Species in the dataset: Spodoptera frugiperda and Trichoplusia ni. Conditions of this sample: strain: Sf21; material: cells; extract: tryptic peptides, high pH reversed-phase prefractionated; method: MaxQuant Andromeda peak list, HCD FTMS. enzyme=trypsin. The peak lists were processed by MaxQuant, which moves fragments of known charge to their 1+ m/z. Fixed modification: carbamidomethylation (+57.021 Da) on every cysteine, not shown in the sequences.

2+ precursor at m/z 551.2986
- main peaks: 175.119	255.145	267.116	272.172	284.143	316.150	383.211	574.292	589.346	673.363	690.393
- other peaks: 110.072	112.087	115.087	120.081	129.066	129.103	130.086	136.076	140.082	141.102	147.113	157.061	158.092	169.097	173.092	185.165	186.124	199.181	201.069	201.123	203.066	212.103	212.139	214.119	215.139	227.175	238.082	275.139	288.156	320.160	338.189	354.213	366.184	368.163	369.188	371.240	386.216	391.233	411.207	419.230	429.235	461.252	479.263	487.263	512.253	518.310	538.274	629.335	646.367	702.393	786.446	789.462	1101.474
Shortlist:
1. SDIIVSTPNR (98%)
Modifications: none | Elemental formula: C46H80N14O17 | Precursor error: +0.1 ppm | Explained intensity: 22% | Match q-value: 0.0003 | Observed mass: 1100.583 Da | Order not fixed by the main ion series: S1-D2, P8-N9
Ions assigned: immonium R-NH3 (112.087); y1-NH3+ (158.092); y1+ (175.119); b2+ (203.066); a3+ (288.156); b3+ (316.150); y3-NH3+ (369.188); y3+ (386.216); b4+ (429.235); y4+ (487.263); y5+ (574.292); y6+ (673.363); y7+ (786.446)